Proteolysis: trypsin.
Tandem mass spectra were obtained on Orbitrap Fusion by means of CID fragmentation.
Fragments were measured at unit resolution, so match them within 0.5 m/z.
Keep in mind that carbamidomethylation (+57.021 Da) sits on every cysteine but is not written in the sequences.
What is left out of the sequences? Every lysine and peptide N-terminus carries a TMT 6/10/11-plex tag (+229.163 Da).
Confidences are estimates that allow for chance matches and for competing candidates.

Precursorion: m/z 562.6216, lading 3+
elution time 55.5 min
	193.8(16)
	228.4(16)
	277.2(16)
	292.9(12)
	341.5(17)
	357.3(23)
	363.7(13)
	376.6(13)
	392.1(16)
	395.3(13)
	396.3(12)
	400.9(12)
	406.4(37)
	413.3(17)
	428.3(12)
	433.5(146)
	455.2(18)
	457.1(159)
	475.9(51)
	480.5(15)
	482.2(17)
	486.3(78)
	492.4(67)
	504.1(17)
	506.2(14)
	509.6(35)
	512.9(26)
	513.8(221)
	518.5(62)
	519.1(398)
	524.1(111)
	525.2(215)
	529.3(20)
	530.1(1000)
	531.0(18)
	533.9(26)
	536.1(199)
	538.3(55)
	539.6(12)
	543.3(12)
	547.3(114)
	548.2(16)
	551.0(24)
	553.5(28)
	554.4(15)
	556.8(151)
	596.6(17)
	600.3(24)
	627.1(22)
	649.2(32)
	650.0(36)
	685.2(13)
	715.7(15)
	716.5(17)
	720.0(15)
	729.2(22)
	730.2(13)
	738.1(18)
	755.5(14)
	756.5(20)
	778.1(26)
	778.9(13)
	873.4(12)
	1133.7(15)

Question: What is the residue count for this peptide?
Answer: 10 residues.

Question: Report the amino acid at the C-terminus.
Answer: Leucine or isoleucine, L/I.

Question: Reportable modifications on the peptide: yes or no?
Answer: Yes, namely phosphorylation on S2.

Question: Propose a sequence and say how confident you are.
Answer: RS[Phospho]EEKEAGEI
Confidence in the match: 0.99
Other possibilities: none close

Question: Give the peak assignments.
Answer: 357.3: b4-H3PO4++; 406.4: b4++; 433.5: b6+++; 457.1: b7+++; 486.3: b9-H3PO4+++; 519.1: b9+++; 525.2: a2+; 530.1: precursor-H3PO4+++; 536.1: b5-H3PO4++ or b2-NH3+; 553.5: b2+; 556.8: precursor-H2O+++; 600.3: b6-H3PO4++; 729.2: b9-H3PO4++; 778.1: b9++

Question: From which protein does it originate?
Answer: Putative RNA-binding protein Luc7-like 1 (Luc7l, Q9CYI4), residues 362 to 371.